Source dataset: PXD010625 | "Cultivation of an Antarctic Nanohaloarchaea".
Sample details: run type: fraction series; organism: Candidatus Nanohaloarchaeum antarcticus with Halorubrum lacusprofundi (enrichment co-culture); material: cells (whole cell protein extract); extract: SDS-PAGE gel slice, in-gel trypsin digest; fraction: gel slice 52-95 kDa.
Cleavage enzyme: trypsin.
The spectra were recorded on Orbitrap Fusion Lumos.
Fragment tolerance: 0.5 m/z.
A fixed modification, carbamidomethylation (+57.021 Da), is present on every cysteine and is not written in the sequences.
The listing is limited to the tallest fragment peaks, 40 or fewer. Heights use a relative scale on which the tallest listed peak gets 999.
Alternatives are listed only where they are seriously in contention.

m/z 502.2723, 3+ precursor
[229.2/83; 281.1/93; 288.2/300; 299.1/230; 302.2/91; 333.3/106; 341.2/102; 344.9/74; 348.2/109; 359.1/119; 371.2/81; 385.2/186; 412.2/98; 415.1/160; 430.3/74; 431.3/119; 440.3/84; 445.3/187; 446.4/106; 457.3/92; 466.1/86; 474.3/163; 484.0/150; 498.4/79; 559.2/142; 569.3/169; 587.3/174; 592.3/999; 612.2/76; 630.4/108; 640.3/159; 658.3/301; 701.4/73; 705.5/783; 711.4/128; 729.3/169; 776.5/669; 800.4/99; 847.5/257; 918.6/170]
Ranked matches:
1. VEAASEAAALFNALK, 99%
Modified residues: none
Precursor error: +1.2 ppm
Bonds covered: 8 of 14
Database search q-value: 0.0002
Peak identities: [(229.2, "b2"), (371.2, "b4"), (430.3, "a5"), (440.3, "b5-H2O"), (445.3, "y4"), (457.3, "b10 2+"), (569.3, "b6-H2O"), (587.3, "b6"), (592.3, "y5"), (640.3, "b7-H2O"), (658.3, "b7"), (701.4, "a8"), (705.5, "y6"), (711.4, "b8-H2O"), (729.3, "b8"), (776.5, "y7"), (800.4, "b9"), (847.5, "y8"), (918.6, "y9")]